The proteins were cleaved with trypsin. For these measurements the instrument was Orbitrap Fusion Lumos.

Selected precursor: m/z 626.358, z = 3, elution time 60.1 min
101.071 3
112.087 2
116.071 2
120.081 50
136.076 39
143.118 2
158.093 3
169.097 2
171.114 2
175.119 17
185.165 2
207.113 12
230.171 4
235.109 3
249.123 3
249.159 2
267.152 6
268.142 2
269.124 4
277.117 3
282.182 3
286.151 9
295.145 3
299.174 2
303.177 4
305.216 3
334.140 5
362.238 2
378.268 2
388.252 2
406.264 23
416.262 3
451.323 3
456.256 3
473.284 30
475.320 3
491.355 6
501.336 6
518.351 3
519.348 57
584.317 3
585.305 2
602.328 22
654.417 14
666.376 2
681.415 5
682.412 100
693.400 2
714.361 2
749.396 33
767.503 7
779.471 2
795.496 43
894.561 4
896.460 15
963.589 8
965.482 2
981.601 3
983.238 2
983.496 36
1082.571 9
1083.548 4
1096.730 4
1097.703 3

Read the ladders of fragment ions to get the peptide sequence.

Precursor (3+) at m/z 626.358: neutral mass 1876.052 Da.

For the y series, read from the C-terminus and start from water plus a proton (19.018):
y1 175.119: +156.101 = R
y2 303.177: +128.058 = Q
y3 416.262: +113.085 = L/I
y4 473.284: +57.022 = G
y5 602.328: +129.044 = E
y6 749.396: +147.068 = F
y7 896.460: +147.064 = F
y8 983.496: +87.036 = S
y9 1082.571: +99.075 = V
Intact peptide (MH+) less the final y ion: 794.49 = a stretch of undetermined residues

The b-ion series, read from the N-terminus, with a start of 1.007 (one proton):
b1 406.264: +405.257 = T with the terminal +304.21
b2 519.348: +113.084 = L/I
b3 682.412: +163.064 = Y
b4 795.496: +113.084 = L/I
b5 894.561: +99.065 = V
b6 981.601: +87.040 = S

Matched to [+304.2071]-TIYLVSFFEGLQR, 1876.042 Da calc. The ladders do not distinguish L from I.

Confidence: confident
Fragment assignments:
y1: 175.119
y2: 303.177
y3: 416.262
y4: 473.284
y5: 602.328
y6: 749.396
y7: 896.460
y8: 983.496
y9: 1082.571
b1: 406.264
b2: 519.348
b3: 682.412
b4: 795.496
b5: 894.561
b6: 981.601
y1-NH3: 158.093
y2-NH3: 286.151
y4-NH3: 456.256
y5-H2O: 584.317
y5-NH3: 585.305
y8-H2O: 965.482
b2-H2O: 501.336
b6-H2O: 963.589
a1: 378.268
a2: 491.355
a3: 654.417
a4: 767.503
int. GL-CO: 143.118
int. GL: 171.114
int. SF-CO: 207.113
int. SF: 235.109
int. FE-CO: 249.123
int. FF-CO: 267.152
int. FE: 277.117
int. FF: 295.145
int. GLQ: 299.174
int. FEG: 334.140
Imm-Q: 101.071
Imm-R-NH3: 112.087
Imm-F: 120.081
Imm-Y: 136.076
tag ion: 305.216